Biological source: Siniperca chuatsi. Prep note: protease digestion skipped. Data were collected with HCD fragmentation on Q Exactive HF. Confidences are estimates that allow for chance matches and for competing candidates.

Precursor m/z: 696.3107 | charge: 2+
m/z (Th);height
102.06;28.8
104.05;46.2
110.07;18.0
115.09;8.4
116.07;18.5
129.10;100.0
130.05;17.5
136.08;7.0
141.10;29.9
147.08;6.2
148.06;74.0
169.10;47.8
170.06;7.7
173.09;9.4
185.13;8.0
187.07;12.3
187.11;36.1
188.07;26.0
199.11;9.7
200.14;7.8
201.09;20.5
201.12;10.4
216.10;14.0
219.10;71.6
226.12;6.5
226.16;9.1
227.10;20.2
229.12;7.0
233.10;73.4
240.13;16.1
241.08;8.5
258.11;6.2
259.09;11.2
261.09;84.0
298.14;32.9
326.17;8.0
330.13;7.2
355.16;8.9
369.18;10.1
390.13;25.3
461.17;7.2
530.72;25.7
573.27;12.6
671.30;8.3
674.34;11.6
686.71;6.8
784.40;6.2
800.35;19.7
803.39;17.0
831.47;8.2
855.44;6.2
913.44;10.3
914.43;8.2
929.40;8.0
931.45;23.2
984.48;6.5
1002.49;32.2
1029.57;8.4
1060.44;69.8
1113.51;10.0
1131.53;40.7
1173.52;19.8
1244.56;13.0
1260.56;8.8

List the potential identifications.
MEEAQERADIAE, probability 99%

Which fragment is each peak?
148.06: y1, 219.10: y2, 674.34: y6, 803.39: y7, 931.45: y8, 1002.49: y9, 1131.53: y10, 1260.56: y11, 261.09: b2, 390.13: b3, 461.17: b4, 1060.44: b9, 530.72: b9^2, 1173.52: b10, 1244.56: b11, 130.05: y1-H2O, 201.09: y2-H2O, 913.44: y8-H2O, 914.43: y8-NH3, 984.48: y9-H2O, 1113.51: y10-H2O, 233.10: a2, 185.13: int IA, 187.07: int AD, 201.12: int DI-CO, 229.12: int DI, 241.08: int EE-H2O, 258.11: int QE, 259.09: int EE, 330.13: int EEA, 102.06: immonium E, 104.05: immonium M

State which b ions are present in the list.
b2, b3, b4, b9, b10 and b11.

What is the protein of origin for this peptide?
Fast skeletal muscle myosin heavy chain isoform 2 (G0YU49), residues 1906 to 1917 (other genes whose proteins hold it: 3).

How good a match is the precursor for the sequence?
Against the calculated m/z of 696.3090, the error is +2.4 ppm.

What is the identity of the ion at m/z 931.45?
m/z 931.45: y8, the last 8 residues (QERADIAE), charge 1+.